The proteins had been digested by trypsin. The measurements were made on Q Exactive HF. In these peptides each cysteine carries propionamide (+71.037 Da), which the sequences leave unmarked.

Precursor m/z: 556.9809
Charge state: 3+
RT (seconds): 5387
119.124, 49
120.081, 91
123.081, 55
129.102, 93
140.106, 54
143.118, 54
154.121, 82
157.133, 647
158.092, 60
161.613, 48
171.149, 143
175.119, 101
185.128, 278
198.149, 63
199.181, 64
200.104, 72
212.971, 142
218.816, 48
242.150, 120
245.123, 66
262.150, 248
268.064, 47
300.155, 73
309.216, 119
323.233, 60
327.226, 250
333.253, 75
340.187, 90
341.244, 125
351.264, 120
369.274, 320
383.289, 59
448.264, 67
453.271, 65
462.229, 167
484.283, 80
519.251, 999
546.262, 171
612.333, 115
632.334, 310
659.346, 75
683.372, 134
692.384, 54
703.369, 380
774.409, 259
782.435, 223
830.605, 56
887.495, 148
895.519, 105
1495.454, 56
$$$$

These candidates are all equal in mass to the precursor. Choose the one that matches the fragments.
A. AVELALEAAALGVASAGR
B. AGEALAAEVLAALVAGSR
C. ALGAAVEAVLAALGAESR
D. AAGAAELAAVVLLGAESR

Answer C: ALGAAVEAVLAALGAESR.

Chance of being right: 99%
Ions assigned: 157.133: a2, 158.092: y1-17, 175.119: y1, 185.128: b2, 200.104: int. GAA, 242.150: b3, 245.123: y2-17, 262.150: y2, 300.155: int. AVE, 462.229: y4, 519.251: y5, 612.333: b7, 632.334: y6, 683.372: b8, 703.369: y7, 774.409: y8, 782.435: b9, 887.495: y9, 895.519: b10